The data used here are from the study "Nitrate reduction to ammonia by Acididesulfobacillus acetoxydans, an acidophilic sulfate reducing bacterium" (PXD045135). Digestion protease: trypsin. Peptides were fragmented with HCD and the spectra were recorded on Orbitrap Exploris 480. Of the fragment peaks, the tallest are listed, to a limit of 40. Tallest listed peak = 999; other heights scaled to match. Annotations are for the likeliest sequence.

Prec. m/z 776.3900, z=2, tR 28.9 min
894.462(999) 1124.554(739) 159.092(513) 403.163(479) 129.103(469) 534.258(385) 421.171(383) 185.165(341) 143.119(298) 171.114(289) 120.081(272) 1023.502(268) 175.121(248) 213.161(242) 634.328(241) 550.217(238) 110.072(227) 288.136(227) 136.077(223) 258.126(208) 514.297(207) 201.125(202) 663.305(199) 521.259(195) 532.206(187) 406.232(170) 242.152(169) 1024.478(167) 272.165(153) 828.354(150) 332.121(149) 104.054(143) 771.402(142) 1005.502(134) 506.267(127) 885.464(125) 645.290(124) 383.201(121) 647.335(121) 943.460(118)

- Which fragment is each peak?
  129.103 y1-H2O, 136.077 Y immonium, 143.119 a2, 159.092 W immonium, 171.114 b2, 242.152 b3, 258.126 internal-AW, 288.136 internal-WT, 406.232 y4, 521.259 y5, 894.462 y8, 1005.502 y9-H2O, 1023.502 y9, 1124.554 y10

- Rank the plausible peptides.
  GIAWTEPYIDTGTK
Confidence in the match: very strong

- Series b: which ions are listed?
  b2 and b3.

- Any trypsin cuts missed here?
  Zero missed sites.

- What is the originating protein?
  Methyl-accepting chemotaxis protein (MCP) signalling domain (DEACI_1067, A0A8S0WM98), residues 142 to 155.

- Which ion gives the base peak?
  The peak at m/z 894.462 comes from y8, that is, the last 8 residues (PYIDTGTK), charge 1+.